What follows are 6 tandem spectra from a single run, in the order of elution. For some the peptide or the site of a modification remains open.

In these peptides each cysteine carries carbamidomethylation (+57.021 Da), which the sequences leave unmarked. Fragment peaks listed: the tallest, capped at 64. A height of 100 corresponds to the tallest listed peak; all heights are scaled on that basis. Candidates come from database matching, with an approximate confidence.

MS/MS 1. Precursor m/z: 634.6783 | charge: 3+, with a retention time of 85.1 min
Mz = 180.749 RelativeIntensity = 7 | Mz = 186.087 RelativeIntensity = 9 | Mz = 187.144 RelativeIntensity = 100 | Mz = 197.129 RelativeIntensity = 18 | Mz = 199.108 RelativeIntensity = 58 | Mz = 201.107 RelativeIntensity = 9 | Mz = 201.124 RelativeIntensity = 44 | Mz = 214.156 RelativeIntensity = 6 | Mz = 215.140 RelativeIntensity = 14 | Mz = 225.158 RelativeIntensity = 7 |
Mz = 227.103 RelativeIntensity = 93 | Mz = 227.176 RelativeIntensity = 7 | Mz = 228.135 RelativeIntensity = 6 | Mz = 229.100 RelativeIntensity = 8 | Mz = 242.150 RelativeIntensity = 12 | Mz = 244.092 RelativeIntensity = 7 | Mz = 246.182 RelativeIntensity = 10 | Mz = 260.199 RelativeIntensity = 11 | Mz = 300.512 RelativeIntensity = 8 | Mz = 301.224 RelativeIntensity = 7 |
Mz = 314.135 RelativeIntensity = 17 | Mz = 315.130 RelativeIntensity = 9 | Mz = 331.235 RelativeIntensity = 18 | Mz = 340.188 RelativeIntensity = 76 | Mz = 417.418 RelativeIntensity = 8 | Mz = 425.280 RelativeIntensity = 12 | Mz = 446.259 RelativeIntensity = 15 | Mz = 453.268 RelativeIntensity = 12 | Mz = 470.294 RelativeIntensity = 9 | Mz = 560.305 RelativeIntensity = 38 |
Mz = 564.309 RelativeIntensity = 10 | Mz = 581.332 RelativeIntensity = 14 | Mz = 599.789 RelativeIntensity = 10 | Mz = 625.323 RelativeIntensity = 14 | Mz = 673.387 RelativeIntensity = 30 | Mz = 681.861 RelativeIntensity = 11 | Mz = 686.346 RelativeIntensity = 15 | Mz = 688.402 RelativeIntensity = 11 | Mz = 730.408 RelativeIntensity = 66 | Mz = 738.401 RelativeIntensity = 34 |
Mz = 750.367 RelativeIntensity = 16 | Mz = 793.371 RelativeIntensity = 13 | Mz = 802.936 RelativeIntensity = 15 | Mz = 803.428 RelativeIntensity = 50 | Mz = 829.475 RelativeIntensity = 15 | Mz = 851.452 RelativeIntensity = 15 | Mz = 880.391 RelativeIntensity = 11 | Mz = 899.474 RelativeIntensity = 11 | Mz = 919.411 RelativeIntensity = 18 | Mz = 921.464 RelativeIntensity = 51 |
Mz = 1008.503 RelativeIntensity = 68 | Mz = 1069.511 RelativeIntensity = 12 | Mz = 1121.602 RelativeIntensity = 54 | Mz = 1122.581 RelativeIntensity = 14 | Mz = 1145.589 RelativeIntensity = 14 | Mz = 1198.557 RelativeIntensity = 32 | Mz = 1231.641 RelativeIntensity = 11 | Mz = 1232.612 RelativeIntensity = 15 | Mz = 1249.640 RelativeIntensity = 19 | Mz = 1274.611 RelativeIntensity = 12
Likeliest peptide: ISPELLQISPEVQDALK with a sodium ion in place of a proton (+21.982 Da); the site is not settled
Confidence: highly likely
Lower-ranked matches: none
Peak assignments: b2 201.124; y2 260.199; internal SPE 314.135; internal QDA 315.130; y3 331.235; internal PEL 340.188; y4 446.259; internal PELL 453.268; internal PELLQ 581.332; y11++ 625.323; y6 673.387; y12++ 681.861; y13++ 738.401; y14++ 802.936; y15++ 851.452; y8 921.464; y9 1008.503; y10 1121.602; y11-H2O 1231.641; y11-NH3 1232.612; y11 1249.640

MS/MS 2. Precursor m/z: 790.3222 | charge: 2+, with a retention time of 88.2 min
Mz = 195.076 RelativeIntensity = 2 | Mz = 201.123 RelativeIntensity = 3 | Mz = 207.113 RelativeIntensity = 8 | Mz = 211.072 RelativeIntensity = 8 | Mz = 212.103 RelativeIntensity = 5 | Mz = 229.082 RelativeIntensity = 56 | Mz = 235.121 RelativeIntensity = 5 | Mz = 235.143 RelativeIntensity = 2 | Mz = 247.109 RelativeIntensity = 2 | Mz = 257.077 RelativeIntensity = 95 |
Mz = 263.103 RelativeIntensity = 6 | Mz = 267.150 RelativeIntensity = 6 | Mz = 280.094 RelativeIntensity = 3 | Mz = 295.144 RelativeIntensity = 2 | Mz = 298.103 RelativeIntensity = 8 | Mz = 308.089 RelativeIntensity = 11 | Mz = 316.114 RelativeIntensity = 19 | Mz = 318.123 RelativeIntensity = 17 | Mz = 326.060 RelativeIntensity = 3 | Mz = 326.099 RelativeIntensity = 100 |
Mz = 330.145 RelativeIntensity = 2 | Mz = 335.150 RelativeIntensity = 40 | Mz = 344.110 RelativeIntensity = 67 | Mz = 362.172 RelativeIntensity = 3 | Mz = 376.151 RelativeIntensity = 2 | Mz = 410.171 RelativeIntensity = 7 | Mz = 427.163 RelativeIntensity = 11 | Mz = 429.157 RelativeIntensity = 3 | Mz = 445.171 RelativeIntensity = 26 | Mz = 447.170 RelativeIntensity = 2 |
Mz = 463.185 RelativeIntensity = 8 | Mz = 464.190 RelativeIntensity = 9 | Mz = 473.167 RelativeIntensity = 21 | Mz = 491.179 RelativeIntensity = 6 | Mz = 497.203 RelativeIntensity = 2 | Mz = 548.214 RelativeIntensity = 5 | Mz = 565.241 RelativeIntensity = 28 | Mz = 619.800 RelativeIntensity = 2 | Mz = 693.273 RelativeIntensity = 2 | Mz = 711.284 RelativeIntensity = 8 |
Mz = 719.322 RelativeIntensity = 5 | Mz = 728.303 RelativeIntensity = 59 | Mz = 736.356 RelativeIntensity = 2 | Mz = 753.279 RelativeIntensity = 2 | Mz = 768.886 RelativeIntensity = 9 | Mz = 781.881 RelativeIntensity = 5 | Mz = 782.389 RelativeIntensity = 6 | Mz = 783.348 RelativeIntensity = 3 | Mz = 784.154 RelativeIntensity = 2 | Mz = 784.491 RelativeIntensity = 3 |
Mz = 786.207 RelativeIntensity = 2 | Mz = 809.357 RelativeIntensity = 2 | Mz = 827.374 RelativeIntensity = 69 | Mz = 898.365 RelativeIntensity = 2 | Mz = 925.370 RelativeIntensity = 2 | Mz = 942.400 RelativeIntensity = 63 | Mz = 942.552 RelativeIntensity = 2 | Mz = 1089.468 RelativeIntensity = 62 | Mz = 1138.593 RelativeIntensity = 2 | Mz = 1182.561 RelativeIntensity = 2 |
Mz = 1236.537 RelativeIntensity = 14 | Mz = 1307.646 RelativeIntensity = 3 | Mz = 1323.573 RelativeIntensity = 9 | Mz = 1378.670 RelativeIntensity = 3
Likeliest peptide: [+26.0157]-DDSFFDVYTECR
Confidence: highly likely
Lower-ranked matches: none
Modifications: an acetaldehyde adduct on the N-terminus; Error: +0.1 ppm; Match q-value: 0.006
Peak assignments: a2 229.082; b2 257.077; internal FD 263.103; internal FF-CO 267.150; internal FF 295.144; a3 316.114; y2-NH3 318.123; b3-H2O 326.099; y2 335.150; b3 344.110; internal FDV 362.172; internal FFD 410.171; y3-NH3 447.170; a4 463.185; y3 464.190; b4-H2O 473.167; b4 491.179; internal DSFF 497.203; y4-NH3 548.214; y4 565.241; y5-NH3 711.284; y5 728.303; b6 753.279; y6-H2O 809.357; y6 827.374; y7-NH3 925.370; y7 942.400; y8 1089.468; y9 1236.537; y10 1323.573

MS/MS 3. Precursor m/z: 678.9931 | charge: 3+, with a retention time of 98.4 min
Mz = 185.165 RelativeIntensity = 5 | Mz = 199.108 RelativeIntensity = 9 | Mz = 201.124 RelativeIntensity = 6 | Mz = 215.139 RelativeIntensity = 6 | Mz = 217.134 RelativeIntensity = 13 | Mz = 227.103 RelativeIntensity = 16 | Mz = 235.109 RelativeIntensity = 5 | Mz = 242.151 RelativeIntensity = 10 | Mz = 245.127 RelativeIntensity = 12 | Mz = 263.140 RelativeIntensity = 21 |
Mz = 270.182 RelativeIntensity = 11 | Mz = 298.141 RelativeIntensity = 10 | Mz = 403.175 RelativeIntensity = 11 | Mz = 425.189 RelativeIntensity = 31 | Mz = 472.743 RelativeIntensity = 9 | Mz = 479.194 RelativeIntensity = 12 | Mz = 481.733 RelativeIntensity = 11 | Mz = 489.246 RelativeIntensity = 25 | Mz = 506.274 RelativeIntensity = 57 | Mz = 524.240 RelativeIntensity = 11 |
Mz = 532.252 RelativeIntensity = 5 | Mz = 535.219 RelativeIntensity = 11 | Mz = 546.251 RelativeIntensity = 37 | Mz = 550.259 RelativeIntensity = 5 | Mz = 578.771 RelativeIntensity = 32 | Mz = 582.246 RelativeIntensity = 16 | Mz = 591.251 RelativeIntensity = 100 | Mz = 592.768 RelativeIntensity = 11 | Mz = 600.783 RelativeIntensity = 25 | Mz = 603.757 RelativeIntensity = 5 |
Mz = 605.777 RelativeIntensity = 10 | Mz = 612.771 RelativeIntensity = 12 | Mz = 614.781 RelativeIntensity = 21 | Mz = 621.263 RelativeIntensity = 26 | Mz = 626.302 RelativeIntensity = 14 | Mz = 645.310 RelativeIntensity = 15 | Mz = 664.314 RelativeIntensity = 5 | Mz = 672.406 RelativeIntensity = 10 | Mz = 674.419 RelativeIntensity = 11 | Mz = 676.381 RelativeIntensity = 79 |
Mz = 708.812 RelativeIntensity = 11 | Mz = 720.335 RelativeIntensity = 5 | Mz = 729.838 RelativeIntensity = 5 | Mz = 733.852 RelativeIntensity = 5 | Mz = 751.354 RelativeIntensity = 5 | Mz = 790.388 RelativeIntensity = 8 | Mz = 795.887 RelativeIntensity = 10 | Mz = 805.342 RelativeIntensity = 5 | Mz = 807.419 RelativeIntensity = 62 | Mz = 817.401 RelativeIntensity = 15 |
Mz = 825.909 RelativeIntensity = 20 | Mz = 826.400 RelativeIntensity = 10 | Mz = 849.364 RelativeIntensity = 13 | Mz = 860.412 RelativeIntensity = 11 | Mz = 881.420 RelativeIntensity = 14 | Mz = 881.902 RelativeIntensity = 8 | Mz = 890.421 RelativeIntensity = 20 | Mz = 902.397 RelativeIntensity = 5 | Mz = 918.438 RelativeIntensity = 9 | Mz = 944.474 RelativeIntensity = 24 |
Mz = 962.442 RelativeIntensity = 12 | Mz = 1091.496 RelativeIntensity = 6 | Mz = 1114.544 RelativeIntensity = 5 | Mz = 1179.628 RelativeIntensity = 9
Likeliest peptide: TGPEAILELEHMGLPFSR, carrying a calcium ion in place of two protons (+37.947 Da) at an undetermined site
Confidence: highly likely
Lower-ranked matches: none
Peak assignments: internal PE-CO 199.108; internal PE 227.103; internal FS 235.109; y2-NH3 245.127; internal PEA 298.141; y8++ 472.743; y4-NH3 489.246; y4 506.274; b11-H2O++ 605.777; b11++ 614.781; y16+++ 626.302; y17+++ 645.310; y6 676.381; b13++ 708.812; y12++ 733.852; y13++ 790.388; y7 807.419; y14-NH3++ 817.401; y14++ 825.909; b8 849.364; y15-H2O++ 881.420; y15-NH3++ 881.902; y15++ 890.421; y8 944.474; b9 962.442; b10 1091.496

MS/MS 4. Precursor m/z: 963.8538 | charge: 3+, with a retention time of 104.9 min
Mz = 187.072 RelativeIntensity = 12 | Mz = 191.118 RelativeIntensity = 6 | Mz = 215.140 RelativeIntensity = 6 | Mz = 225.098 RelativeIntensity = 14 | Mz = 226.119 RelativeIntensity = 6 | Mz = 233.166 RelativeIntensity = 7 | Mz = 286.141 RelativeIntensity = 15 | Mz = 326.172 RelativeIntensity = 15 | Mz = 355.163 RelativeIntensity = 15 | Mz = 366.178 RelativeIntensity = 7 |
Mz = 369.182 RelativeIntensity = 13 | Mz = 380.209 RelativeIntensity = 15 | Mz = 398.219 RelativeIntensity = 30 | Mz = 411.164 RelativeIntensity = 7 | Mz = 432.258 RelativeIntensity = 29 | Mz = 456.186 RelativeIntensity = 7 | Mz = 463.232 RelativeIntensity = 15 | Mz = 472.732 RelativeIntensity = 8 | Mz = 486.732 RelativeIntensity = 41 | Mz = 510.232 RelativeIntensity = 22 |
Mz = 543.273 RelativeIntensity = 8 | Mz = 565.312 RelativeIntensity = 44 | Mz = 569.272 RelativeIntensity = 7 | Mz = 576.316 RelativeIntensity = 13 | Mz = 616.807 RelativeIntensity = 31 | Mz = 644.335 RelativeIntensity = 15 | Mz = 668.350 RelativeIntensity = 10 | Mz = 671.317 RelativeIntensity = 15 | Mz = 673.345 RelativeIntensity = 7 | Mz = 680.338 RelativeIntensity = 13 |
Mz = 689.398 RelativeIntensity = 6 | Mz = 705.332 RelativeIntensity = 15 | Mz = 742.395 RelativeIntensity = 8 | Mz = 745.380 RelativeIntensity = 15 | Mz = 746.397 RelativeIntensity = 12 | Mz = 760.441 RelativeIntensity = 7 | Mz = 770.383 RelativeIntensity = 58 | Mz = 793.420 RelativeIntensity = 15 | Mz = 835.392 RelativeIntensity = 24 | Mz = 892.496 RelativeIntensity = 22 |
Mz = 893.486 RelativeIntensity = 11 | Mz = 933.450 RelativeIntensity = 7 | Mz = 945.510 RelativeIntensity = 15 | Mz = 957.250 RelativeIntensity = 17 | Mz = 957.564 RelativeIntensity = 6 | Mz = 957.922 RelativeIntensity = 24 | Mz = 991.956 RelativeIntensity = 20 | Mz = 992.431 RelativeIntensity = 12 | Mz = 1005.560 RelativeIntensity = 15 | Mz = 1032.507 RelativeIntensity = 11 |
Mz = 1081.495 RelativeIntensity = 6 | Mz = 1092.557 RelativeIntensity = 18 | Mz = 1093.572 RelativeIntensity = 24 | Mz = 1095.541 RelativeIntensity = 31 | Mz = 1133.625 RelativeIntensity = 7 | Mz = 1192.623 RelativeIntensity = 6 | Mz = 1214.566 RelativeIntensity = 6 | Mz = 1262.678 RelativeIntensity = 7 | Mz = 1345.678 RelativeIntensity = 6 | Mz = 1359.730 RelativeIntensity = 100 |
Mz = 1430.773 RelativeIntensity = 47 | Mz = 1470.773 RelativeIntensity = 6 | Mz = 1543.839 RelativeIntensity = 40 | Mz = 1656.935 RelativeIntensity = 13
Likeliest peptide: LFHSDAVPIDHLIAPEQLVIDNIYR picked at isotope +1
Confidence: almost certain
Lower-ranked matches: none
Modifications: none; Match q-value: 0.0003
Peak assignments: internal DA 187.072; internal HS 225.098; a2 233.166; internal DAV 286.141; internal PID 326.172; internal PEQ 355.163; internal IDH 366.178; b3-H2O 380.209; b3 398.219; internal HSDA 411.164; internal PIDH 463.232; y4 565.312; internal PIDHL 576.316; b11++ 616.807; b6 671.317; b12++ 673.345; y5 680.338; internal PIDHLI 689.398; b7 770.383; y6 793.420; y7 892.496; y8 1005.560; b10 1095.541; y9 1133.625; y10 1262.678; b12 1345.678; y11 1359.730; y12 1430.773; y13 1543.839; y14 1656.935

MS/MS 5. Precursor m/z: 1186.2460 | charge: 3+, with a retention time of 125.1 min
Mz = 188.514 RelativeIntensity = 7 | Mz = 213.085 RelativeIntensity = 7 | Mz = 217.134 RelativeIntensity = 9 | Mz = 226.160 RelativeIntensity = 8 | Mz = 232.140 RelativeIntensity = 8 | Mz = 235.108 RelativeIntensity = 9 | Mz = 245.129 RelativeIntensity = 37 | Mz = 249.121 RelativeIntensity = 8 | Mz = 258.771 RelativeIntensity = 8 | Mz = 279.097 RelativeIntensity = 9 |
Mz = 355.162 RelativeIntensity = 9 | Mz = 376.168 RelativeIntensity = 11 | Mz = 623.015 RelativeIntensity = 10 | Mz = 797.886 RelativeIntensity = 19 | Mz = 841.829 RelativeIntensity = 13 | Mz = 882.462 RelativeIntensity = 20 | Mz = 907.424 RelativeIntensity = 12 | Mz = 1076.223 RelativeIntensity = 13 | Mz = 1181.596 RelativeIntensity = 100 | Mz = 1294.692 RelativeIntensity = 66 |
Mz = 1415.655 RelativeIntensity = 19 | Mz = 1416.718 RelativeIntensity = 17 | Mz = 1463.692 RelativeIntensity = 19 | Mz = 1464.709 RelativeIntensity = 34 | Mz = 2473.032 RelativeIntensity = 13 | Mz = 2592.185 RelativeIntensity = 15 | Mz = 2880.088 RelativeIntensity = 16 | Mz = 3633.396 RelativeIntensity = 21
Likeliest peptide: RGAPNCLLLADLPFM[+15.9949]AYATPEQAFENAATVMR picked at isotope +2
Confidence: about even
Lower-ranked matches: RGAPNCLLLADLPFMAYATPEQAFENAATVM[+15.9949]R picked at isotope +2 (less likely)
The fragments leave the site open.
Peak assignments (best match): internal AY 235.108; y4-NH3++ 245.129; internal PEQ 355.162; b8 882.462; b11 1181.596; b12 1294.692; y13 1463.692

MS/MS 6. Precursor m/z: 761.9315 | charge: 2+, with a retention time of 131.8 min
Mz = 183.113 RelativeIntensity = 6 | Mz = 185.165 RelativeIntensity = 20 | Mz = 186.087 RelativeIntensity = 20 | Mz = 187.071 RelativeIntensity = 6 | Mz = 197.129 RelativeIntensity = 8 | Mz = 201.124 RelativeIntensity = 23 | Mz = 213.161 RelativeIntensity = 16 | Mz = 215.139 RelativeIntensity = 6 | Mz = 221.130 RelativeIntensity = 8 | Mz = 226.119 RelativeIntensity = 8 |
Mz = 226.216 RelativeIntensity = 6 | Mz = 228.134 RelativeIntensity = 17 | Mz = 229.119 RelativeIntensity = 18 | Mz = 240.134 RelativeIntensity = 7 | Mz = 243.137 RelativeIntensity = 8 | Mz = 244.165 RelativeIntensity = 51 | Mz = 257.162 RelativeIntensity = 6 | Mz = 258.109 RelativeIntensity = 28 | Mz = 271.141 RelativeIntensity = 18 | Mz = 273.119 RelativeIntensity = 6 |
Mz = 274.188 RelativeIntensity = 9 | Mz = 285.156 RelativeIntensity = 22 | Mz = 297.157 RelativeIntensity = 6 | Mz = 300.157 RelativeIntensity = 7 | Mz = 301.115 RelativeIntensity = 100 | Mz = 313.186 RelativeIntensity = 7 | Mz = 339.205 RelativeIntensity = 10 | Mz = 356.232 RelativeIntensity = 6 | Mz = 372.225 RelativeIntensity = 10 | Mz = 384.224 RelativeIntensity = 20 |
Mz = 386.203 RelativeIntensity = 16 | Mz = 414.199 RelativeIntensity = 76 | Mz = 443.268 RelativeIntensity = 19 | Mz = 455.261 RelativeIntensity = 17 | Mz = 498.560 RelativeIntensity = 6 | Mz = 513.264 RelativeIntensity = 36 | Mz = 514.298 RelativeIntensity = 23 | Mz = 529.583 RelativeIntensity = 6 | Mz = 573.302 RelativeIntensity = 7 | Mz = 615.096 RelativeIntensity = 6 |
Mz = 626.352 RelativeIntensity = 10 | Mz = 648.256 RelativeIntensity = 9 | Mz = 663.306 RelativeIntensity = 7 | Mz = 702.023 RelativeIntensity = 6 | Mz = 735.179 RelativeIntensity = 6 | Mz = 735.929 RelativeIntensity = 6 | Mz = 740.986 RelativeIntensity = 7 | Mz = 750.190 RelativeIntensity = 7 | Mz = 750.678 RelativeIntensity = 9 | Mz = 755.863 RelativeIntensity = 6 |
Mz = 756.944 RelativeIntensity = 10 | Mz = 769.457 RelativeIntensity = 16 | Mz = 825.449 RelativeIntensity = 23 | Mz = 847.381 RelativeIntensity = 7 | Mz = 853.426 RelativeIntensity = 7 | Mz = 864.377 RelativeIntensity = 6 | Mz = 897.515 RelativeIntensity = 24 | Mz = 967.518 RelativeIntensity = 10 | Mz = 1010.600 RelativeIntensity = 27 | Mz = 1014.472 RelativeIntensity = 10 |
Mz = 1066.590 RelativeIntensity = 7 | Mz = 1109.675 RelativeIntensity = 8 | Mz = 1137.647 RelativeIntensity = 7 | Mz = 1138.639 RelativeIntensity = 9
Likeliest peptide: [+43.0058]-AADIVLQAAIAAGAPK
Confidence: highly likely
Lower-ranked matches: none
Modifications: carbamylation on the N-terminus; Error: -2.0 ppm; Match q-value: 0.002
Peak assignments: internal IV-CO 185.165; b2 186.087; internal AD 187.071; internal DI-CO 201.124; internal IV 213.161; internal GAP 226.119; internal DI 229.119; y2 244.165; internal QAA 271.141; a3 273.119; internal AGAP 297.157; internal ADI 300.157; b3 301.115; internal LQA 313.186; y4 372.225; internal LQAA 384.224; a4 386.203; b4 414.199; b5 513.264; y6 514.298; b6 626.352; y9 769.457; b8 825.449; y10 897.515; y11 1010.600; y12 1109.675

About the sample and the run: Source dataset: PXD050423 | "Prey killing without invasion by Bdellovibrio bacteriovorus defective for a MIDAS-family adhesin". Urea denaturation, TCEP reduction, chloroacetamide alkylation, LysC and trypsin digestion, C18 stage-tip desalting; nanoLC (C18, 120 min gradient) on Q Exactive, DDA, HCD. Digestion: trypsin. Mass spectrometer Q Exactive, fragmentation HCD.